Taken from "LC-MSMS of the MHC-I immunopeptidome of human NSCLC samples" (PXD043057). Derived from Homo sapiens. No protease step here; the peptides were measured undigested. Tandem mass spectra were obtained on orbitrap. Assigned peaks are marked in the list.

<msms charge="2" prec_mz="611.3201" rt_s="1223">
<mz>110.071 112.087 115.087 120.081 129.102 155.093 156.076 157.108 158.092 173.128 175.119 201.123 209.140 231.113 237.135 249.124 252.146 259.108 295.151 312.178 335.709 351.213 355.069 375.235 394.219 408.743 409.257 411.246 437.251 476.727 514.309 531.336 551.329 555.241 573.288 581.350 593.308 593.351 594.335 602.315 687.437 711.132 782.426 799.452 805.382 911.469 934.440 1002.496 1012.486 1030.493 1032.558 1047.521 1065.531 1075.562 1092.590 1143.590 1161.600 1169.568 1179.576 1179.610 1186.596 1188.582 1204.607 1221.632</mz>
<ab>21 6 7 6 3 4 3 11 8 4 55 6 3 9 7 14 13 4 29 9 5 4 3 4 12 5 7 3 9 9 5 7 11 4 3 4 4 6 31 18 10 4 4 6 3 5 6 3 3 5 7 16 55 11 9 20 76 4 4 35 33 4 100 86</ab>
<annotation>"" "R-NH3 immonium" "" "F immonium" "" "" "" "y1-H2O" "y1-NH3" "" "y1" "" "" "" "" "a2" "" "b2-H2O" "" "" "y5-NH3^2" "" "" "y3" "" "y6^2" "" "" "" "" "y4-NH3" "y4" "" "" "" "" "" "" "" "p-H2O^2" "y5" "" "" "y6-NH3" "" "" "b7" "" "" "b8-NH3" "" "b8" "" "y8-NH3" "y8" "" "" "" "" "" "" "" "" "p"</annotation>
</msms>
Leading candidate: EFEERRSLR
Probability correct: 99%
Other contenders: none
PTMs: none; Precursor error: -0.4 ppm; Explained intensity: 33%; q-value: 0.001; Protein match: U3 small nucleolar RNA-associated protein 14 homolog A (UTP14A, Q9BVJ6); Location: 423-431; Taxon: Homo sapiens; Measured neutral mass: 1220.626 Da; Order not shown by the fragments: F2-E3